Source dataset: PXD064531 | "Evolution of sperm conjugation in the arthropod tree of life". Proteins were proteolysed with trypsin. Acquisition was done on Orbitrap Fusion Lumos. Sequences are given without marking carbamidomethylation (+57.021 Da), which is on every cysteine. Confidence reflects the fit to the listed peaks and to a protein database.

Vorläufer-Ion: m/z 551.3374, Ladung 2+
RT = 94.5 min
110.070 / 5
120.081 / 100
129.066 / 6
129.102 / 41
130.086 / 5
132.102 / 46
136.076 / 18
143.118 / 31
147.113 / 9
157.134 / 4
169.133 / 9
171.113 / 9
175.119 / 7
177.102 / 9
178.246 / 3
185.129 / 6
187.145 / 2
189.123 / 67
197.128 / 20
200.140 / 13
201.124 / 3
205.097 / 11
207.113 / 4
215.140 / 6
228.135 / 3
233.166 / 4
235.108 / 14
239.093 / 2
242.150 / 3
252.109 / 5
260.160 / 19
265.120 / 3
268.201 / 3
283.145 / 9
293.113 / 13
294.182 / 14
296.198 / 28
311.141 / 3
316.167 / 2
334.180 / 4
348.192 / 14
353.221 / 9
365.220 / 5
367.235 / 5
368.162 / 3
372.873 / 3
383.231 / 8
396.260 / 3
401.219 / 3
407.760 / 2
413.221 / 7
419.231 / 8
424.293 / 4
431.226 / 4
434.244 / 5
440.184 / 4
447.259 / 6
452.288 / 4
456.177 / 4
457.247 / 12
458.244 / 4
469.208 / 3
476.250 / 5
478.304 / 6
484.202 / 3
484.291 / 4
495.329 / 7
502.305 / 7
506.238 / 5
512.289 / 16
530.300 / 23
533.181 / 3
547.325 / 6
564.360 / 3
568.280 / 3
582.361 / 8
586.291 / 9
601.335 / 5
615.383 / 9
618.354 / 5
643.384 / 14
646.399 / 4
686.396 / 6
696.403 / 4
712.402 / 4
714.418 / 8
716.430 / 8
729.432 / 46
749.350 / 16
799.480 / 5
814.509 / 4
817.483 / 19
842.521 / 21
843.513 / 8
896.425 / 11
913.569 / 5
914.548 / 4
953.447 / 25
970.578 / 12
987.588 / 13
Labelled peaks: y1 +L 132.102; y2 +G 189.123; y3 +A 260.160; b2 +AK 200.140; b4 +PV 396.260; b5 +V 495.329; b6 +S 582.361; b7 +F 729.432; b7^2 365.220; b8 +I 842.521; b10 +AG 970.578; y2-H2O 171.113; y3-H2O 242.150; b5-NH3 478.304; b7-NH3 712.402; int PVV 296.198; int SFI 348.192; int PVVS 383.231; int SFIA 419.231; int KPVV 424.293; int VSFI 447.259; int PVVSF 530.300; int PVVSFI 643.384; imm F 120.081
Possible sequences:
- AKPVVSFIAGL - 99%
Calculated monoisotopic mass: 1100.6594 Da; Matched intensity: 45%; Cleavages seen: 8 of 10; Source protein: ATP-citrate synthase/succinyl-CoA ligase C-terminal domain-containing protein (g.8940, A0A1B6F7H0); Residues: 141-151; Observed mass: 1100.660 Da; Order taken from the database: A1-K2, P3-V4